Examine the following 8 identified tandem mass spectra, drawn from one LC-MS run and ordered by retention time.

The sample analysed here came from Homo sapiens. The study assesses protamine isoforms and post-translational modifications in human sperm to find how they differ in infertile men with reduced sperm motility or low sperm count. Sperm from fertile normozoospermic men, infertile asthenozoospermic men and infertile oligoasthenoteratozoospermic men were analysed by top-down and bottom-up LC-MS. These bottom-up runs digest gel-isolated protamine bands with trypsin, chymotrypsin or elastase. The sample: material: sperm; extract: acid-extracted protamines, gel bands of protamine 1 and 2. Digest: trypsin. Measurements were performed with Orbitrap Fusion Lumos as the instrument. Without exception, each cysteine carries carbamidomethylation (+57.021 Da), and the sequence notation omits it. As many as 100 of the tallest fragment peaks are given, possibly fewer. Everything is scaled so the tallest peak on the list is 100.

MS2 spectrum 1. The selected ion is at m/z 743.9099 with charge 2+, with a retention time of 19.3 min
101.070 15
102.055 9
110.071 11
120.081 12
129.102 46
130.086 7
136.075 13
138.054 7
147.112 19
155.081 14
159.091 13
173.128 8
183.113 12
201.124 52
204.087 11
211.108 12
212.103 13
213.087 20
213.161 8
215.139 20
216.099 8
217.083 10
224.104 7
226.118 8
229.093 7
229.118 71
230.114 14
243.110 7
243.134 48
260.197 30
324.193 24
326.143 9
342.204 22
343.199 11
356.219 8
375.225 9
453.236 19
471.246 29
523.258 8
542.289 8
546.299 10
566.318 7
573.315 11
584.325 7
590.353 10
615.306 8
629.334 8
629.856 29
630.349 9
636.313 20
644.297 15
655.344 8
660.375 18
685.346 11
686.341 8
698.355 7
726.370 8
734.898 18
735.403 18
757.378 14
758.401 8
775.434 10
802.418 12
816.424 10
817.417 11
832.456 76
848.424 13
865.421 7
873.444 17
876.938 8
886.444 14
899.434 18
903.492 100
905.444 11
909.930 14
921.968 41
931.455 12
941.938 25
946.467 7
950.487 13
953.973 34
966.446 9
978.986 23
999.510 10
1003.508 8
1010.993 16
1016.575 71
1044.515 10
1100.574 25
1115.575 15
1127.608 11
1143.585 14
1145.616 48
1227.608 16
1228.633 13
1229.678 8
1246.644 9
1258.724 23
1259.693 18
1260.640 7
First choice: EVLELAGNASKDLK
Match probability: 99%
Cleavages seen: 10 of 13
Annotation: 102.055 a1, 129.102 y1-H2O, 130.086 y1-NH3, 147.112 y1, 201.124 a2, 211.108 b2-H2O, 213.161 VL internal, 215.139 LE-CO internal, 229.118 b2, 243.110 AGN internal, 243.134 LE internal, 260.197 y2, 324.193 b3-H2O, 342.204 b3, 356.219 LEL internal, 375.225 y3, 453.236 b4-H2O, 471.246 b4, 566.318 b5-H2O, 573.315 y11++, 584.325 b5, 590.353 y5, 629.856 y12++, 734.898 parent-H2O++, 735.403 parent-NH3++, 758.401 y7-NH3, 775.434 y7, 832.456 y8, 903.492 y9, 1016.575 y10, 1127.608 y11-H2O, 1145.616 y11

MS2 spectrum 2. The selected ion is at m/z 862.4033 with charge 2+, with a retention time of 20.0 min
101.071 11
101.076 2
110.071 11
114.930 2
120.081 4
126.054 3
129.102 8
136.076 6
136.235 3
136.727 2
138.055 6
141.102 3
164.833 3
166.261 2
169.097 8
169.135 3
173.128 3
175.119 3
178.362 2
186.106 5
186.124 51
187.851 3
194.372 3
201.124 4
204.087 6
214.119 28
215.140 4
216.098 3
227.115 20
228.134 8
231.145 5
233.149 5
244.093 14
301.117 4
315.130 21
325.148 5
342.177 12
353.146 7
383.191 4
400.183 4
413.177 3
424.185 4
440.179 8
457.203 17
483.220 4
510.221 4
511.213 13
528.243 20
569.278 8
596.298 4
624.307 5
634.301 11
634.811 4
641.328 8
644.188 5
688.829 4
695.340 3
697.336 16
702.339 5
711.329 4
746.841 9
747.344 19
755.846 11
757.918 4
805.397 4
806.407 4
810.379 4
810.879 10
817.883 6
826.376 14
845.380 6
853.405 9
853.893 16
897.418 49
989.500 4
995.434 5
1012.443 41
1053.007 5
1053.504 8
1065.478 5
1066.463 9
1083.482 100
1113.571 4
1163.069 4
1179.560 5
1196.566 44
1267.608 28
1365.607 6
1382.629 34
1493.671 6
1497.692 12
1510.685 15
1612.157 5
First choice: NVQDAIADAEQRGEHA
Match probability: 99%
Cleavages seen: 13 of 15
Protein's organism: Homo sapiens
Annotation: 101.071 imm Q, 110.071 imm H, 186.124 a2, 214.119 b2, 216.098 QD-CO internal, 227.115 y2, 228.134 VQ internal, 244.093 QD internal, 315.130 QDA internal, 325.148 b3-NH3, 342.177 b3, 413.177 y4, 440.179 b4-NH3, 457.203 b4, 511.213 b5-NH3, 528.243 b5, 569.278 y5, 634.301 y12++, 641.328 b6, 695.340 b7-NH3, 697.336 y6, 746.841 y14-H2O++, 755.846 y14++, 817.883 b15++, 826.376 y7, 853.405 parent-H2O++, 853.893 parent-NH3++, 897.418 y8, 1012.443 y9, 1065.478 y10-H2O, 1066.463 y10-NH3, 1083.482 y10, 1196.566 y11, 1267.608 y12, 1365.607 y13-NH3, 1382.629 y13, 1493.671 y14-NH3, 1497.692 b14, 1510.685 y14

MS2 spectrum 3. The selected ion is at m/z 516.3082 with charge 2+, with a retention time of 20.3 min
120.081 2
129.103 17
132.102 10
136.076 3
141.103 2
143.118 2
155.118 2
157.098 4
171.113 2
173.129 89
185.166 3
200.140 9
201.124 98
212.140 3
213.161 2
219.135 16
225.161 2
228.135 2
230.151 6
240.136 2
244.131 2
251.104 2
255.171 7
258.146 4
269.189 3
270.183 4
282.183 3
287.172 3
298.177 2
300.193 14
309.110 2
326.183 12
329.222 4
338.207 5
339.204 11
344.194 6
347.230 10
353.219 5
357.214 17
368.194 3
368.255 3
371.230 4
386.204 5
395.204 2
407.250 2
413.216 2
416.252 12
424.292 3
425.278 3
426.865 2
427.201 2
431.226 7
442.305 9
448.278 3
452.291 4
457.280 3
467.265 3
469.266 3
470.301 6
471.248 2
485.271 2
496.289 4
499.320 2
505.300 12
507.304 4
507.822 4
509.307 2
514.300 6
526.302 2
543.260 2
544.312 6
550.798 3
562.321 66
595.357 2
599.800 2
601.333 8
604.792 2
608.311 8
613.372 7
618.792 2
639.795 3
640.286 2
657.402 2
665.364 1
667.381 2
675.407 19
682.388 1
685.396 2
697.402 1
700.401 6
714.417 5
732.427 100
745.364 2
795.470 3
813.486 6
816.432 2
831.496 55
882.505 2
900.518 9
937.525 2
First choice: SLVGLGGTKSI
Match probability: 99%
Cleavages seen: 9 of 10
Protein's organism: Homo sapiens
Annotation: 129.103 VG-CO internal, 132.102 y1, 143.118 GL-CO internal, 157.098 VG internal, 171.113 GL internal, 173.129 a2, 185.166 LV-CO internal, 201.124 b2, 212.140 TK-H2O internal, 213.161 LV internal, 219.135 y2, 228.135 GLG internal, 230.151 TK internal, 270.183 LVG internal, 282.183 b3-H2O, 287.172 GTK internal, 300.193 b3, 329.222 y3-H2O, 338.207 y7++, 339.204 b4-H2O, 344.194 GGTK internal, 347.230 y3, 357.214 b4, 407.250 b9++, 416.252 y9++, 442.305 a5, 448.278 y4, 452.291 b5-H2O, 470.301 b5, 505.300 y5, 507.304 parent-H2O++, 509.307 b6-H2O, 544.312 y6-H2O, 562.321 y6, 667.381 b8-H2O, 675.407 y7, 685.396 b8, 714.417 y8-H2O, 732.427 y8, 795.470 b9-H2O, 813.486 b9, 831.496 y9, 882.505 b10-H2O, 900.518 b10

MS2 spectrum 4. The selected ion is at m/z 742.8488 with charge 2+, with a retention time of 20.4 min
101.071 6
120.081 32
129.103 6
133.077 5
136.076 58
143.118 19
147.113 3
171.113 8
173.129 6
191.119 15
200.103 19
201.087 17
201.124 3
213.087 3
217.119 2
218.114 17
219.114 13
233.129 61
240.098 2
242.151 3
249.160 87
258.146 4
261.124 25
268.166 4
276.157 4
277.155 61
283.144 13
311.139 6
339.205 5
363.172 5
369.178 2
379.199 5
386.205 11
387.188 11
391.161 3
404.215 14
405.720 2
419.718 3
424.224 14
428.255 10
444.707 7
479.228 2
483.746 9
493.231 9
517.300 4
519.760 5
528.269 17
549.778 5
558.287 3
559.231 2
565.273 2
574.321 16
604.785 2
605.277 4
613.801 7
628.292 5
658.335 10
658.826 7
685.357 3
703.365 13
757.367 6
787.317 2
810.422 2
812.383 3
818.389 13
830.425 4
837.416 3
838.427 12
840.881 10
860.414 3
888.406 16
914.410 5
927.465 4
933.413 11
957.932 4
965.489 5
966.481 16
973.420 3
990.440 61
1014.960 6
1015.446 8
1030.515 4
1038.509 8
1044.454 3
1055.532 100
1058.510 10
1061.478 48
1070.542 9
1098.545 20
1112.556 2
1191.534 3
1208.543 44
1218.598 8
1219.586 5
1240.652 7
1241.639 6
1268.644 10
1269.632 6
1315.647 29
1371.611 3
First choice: LYFAGDDEGIQEK
Match probability: 99%
Cleavages seen: 12 of 12
Protein's organism: Homo sapiens
Annotation: 101.071 imm Q, 120.081 imm F, 129.103 y1-H2O, 136.076 imm Y, 143.118 GI-CO internal, 147.113 y1, 171.113 GI internal, 191.119 FA-CO internal, 219.114 FA internal, 242.151 IQ internal, 249.160 a2, 258.146 y2-H2O, 276.157 y2, 277.155 b2, 283.144 YF-CO internal, 311.139 YF internal, 386.205 y3-H2O, 387.188 y3-NH3, 391.161 FAGD internal, 404.215 y3, 424.224 b3, 517.300 y4, 574.321 y5, 685.357 y6-H2O, 703.365 y6, 818.389 y7, 933.413 y8, 973.420 y9-NH3, 990.440 y9, 1044.454 y10-NH3, 1061.478 y10, 1191.534 b11-H2O, 1208.543 y11, 1371.611 y12

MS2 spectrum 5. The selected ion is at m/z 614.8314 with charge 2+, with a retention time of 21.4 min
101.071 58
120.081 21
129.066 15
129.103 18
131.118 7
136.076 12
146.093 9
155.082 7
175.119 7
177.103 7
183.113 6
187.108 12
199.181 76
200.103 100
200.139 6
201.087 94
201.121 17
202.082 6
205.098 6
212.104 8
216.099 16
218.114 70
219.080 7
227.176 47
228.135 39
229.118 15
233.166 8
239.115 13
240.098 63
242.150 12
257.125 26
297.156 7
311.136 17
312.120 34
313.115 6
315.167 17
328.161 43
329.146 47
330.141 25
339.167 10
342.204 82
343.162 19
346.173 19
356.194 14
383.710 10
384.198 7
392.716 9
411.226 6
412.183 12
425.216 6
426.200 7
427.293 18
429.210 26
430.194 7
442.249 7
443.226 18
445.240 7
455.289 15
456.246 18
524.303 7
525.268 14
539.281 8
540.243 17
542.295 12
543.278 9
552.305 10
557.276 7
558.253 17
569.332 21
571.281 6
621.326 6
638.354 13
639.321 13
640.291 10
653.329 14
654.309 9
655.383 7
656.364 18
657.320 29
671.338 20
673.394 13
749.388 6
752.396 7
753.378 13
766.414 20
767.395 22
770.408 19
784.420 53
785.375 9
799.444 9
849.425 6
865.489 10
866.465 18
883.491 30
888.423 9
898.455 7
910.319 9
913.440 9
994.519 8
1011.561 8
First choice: ILDINSQVQQA
Match probability: 99%
Cleavages seen: 8 of 10
Protein's organism: Homo sapiens
Annotation: 101.071 imm Q, 199.181 a2, 200.103 y2-H2O, 201.087 y2-NH3, 218.114 y2, 227.176 b2, 297.156 INS-H2O internal, 315.167 INS internal, 328.161 y3-H2O, 329.146 y3-NH3, 330.141 NSQ internal, 342.204 b3, 343.162 DIN internal, 346.173 y3, 356.194 QVQ internal, 427.293 a4, 429.210 NSQV internal, 430.194 DINS internal, 443.226 INSQ internal, 445.240 y4, 455.289 b4, 456.246 LDIN internal, 552.305 b5-NH3, 569.332 b5, 638.354 b6-H2O, 656.364 b6, 766.414 b7-H2O, 767.395 b7-NH3, 784.420 b7, 865.489 b8-H2O, 866.465 b8-NH3, 883.491 b8, 994.519 b9-NH3

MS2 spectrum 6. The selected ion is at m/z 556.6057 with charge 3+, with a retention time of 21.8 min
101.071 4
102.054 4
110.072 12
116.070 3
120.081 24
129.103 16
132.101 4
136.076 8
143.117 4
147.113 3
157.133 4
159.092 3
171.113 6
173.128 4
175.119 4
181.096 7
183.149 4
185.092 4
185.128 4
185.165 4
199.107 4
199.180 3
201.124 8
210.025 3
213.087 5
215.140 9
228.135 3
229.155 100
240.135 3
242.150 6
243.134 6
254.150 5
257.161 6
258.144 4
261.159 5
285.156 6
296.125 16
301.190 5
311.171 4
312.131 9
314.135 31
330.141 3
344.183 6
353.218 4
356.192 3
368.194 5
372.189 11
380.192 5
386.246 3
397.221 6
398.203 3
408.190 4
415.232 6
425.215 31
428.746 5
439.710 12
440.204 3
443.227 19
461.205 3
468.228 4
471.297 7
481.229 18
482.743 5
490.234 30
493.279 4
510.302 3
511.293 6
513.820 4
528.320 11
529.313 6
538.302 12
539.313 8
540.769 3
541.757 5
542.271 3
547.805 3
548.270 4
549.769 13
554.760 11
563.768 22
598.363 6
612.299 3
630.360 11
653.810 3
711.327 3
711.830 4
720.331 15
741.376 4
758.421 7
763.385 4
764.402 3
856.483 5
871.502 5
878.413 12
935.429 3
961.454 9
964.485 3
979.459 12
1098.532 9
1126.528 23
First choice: HGDRSPIDTFPTDPI
Match probability: 99%
Cleavages seen: 8 of 14
Protein's organism: Homo sapiens
Annotation: 110.072 imm H, 120.081 imm F, 132.101 y1, 229.155 y2, 296.125 PTD-H2O internal, 314.135 PTD internal, 344.183 y3, 439.710 b8++, 461.205 DTFP internal, 481.229 b9-H2O++, 490.234 b9++, 554.760 b10-H2O++, 563.768 b10++, 612.299 b11++, 653.810 b12-H2O++, 711.327 b13-H2O++, 711.830 b13-H2O++ M+1, 720.331 b13++, 763.385 b7, 878.413 b8, 961.454 b9-H2O, 979.459 b9, 1098.532 a10, 1126.528 b10

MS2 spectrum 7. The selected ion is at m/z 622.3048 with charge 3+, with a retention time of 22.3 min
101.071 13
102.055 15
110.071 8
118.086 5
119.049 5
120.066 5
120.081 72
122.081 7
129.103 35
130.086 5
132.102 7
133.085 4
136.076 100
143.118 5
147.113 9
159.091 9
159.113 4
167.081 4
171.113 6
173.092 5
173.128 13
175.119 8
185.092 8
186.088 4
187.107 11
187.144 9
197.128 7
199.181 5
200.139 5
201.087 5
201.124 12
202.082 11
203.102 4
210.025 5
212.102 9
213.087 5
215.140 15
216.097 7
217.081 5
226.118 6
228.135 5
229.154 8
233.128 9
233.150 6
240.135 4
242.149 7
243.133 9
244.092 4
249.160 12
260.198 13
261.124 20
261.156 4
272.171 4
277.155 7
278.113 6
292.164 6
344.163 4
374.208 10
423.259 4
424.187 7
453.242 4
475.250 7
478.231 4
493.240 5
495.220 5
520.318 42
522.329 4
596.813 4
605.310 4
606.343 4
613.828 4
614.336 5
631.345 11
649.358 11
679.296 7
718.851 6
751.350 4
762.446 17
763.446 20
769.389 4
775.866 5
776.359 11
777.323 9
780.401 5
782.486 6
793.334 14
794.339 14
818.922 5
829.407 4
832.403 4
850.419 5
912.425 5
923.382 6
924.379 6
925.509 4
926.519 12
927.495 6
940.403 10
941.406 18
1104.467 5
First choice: KYEEENFYLEPYLK
Match probability: 99%
Cleavages seen: 10 of 13
Protein's organism: Homo sapiens
Annotation: 102.055 imm E, 120.081 imm F, 129.103 y1-H2O, 130.086 y1-NH3, 136.076 imm Y, 147.113 y1, 260.198 y2, 292.164 b2, 374.208 PYL internal, 423.259 y3, 520.318 y4, 631.345 y5-H2O, 649.358 y5, 679.296 b5, 762.446 y6, 793.334 b6, 794.339 b12-H2O++, 923.382 b7-NH3, 924.379 b7-NH3 M+1, 925.509 y7, 940.403 b7

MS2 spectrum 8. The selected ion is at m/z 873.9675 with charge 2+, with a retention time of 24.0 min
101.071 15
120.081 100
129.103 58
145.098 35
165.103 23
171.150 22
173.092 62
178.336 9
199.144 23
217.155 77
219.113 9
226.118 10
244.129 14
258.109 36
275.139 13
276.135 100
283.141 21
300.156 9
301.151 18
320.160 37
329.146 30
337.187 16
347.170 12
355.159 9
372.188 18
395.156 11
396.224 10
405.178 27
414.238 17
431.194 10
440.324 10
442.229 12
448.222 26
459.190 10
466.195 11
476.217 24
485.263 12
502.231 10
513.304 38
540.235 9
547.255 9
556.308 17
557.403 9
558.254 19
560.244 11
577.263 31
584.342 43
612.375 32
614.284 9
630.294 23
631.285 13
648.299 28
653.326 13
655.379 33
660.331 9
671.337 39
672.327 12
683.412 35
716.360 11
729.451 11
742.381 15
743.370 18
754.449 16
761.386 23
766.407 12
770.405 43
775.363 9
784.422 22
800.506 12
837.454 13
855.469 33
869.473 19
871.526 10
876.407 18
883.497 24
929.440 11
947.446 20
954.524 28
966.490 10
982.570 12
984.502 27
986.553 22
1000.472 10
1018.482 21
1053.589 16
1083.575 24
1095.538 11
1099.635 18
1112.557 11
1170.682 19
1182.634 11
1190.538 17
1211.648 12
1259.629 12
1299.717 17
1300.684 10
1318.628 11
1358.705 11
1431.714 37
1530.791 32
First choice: TAFQEALDAAGDKLVVV
Match probability: 99%
Cleavages seen: 13 of 16
Protein's organism: Homo sapiens
Annotation: 101.071 imm Q, 120.081 imm F, 145.098 a2, 173.092 b2, 199.144 y2-H2O, 217.155 y2, 258.109 DAA internal, 300.156 ALD internal, 301.151 GDK internal, 320.160 b3, 329.146 QEA internal, 347.170 AFQ internal, 372.188 AGDK internal, 405.178 FQE internal, 414.238 GDKL internal, 431.194 b4-NH3, 440.324 KLVV internal, 442.229 QEAL internal, 448.222 b4, 476.217 AFQE internal, 485.263 y10-NH3++, 557.403 y5, 577.263 b5, 630.294 b6-H2O, 648.299 b6, 716.360 b14++, 729.451 y7, 743.370 b7-H2O, 761.386 b7, 871.526 y9, 876.407 b8, 929.440 b9-H2O, 947.446 b9, 986.553 y10, 1000.472 b10-H2O, 1018.482 b10, 1099.635 y11, 1170.682 y12, 1190.538 b12, 1299.717 y13, 1318.628 b13, 1431.714 b14, 1530.791 b15